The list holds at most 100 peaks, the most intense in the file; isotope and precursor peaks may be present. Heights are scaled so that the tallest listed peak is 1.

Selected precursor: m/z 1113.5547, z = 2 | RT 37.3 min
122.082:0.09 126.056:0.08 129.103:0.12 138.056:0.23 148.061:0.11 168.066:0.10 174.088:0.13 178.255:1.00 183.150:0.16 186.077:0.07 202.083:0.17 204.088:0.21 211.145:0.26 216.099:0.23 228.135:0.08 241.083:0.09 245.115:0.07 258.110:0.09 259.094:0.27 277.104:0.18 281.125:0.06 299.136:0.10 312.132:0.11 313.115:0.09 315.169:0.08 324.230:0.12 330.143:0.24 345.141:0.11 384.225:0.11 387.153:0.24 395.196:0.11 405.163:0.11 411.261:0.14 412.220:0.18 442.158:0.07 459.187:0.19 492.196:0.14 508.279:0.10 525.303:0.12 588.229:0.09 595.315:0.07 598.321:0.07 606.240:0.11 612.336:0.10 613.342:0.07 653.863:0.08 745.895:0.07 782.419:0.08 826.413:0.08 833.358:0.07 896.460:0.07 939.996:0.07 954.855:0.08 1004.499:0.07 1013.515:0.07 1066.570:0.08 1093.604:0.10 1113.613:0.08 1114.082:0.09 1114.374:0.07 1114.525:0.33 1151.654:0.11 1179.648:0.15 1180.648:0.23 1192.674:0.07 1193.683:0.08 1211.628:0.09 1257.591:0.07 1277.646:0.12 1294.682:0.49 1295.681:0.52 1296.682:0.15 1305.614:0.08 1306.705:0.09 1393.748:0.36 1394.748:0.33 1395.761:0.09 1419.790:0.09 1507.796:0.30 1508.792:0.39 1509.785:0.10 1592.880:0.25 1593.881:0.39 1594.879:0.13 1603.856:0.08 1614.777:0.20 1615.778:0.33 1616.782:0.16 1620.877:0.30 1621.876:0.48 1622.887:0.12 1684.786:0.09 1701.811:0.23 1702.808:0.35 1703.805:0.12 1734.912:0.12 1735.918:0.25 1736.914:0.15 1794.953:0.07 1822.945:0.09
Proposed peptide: NSPLLSPRSNIDVNINSQEE
How sure: 99%
PTMs: none; Formula: C92H152N28O36; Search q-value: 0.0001; Protein: Band 4.1-like protein 5 (EPB41L5, Q9HCM4); Location: 516-535; Protein's organism: Homo sapiens; Residues whose order the peaks leave open: N1-S2, P7-N10
Peak annotations: y1 (148.06), a2 (174.09), b2 (202.08), y2-H2O (259.09), y2 (277.10), b3-H2O (281.13), b3 (299.14), NSQ-H2O internal (312.13), SNI internal (315.17), PLL internal (324.23), NSQ internal (330.14), SQE internal (345.14), a4 (384.23), y3-H2O (387.15), b4-NH3 (395.20), y3 (405.16), SPLL internal (411.26), b4 (412.22), NSQE internal (459.19), y4 (492.20), b5-NH3 (508.28), b5 (525.30), y5-H2O (588.23), b6-NH3 (595.32), y5 (606.24), b6 (612.34), b6 M+1 (613.34), b14-NH3++ (745.90), y7 (833.36), y18-NH3++ (1004.50), b10 (1066.57), a11 (1151.65), b11 (1179.65), b12-NH3 (1277.65), b12 (1294.68), b12 M+1 (1295.68), b12 M+2 (1296.68), b13 (1393.75), b13 M+1 (1394.75), b13 M+2 (1395.76), b14 (1507.80), b14 M+1 (1508.79), b14 M+2 (1509.79), a15 (1592.88), a15 M+1 (1593.88), a15 M+2 (1594.88), b15-NH3 (1603.86), y14 (1614.78), y14 M+1 (1615.78), y14 M+2 (1616.78), b15 (1620.88), b15 M+1 (1621.88), b15 M+2 (1622.89), y15-NH3 (1684.79), y15 (1701.81), y15 M+1 (1702.81), y15 M+2 (1703.81), b16 (1734.91)

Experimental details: The sample was obtained from Homo sapiens. Conditions of this sample: material: cell lysate affinity pull-down; extract: anti-HA pull-down. Proteolytic enzyme: Glu-C. Precursors were fragmented using HCD; instrument: Orbitrap Fusion Lumos.